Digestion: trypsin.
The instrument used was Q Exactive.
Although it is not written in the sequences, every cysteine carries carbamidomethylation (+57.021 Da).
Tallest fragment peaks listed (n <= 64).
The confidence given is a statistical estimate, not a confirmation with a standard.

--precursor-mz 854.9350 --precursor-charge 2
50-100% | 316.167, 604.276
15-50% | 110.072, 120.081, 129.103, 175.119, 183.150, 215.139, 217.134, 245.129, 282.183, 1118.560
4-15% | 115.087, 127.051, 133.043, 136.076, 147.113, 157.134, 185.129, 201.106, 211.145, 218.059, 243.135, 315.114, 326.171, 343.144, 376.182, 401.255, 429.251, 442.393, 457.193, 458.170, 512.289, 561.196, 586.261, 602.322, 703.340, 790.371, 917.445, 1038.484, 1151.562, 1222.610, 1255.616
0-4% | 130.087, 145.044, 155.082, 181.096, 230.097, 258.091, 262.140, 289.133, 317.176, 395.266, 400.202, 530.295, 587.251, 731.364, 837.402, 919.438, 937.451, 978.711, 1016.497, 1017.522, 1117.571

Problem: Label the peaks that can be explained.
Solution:
y1: 147.113
y2: 262.140
y3: 376.182
y5: 604.276
y6: 703.340
y7: 790.371
y8: 937.451
y9: 1038.484
y10: 1151.562
y11: 1222.610
b2: 243.135
y1-H2O: 129.103
y1-NH3: 130.087
y5-H2O: 586.261
y5-NH3: 587.251
y8-H2O: 919.438
a2: 215.139
int. PFA: 316.167
int. PMN: 343.144
int. PFAL: 429.251
int. PMND: 458.170
int. PFALT: 530.295
imm(F): 120.081

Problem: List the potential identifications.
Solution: IEPFALTFSVPMNDK (near certain)